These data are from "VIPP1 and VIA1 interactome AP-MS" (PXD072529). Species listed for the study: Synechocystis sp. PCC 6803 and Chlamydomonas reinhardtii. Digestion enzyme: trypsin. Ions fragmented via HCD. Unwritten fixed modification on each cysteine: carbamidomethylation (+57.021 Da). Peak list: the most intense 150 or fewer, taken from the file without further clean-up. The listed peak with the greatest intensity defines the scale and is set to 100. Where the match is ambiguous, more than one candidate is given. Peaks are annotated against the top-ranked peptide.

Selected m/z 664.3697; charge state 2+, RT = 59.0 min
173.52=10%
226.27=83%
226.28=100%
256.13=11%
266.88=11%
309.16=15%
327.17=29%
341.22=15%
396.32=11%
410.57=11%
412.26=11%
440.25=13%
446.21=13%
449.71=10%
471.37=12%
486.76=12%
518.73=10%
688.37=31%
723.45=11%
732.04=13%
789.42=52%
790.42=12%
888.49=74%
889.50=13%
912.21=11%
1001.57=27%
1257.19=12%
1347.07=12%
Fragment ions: y8 688.37 | y9 789.42 | y10 888.49 | y11 1001.57 | b3 256.13 | b4 327.17 | b5 440.25 | b4-H2O 309.16 | a5 412.26 | y9 M+1 790.42 | y10 M+1 889.50
Likeliest peptide: APSAIVTGAASGIGR [fairly high, 90%]
Mods: none | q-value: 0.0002 | Protein's organism: Chlamydomonas reinhardtii | Neutral mass: 1326.725 Da | Residues the ladder does not order: A1-S3, G8-R15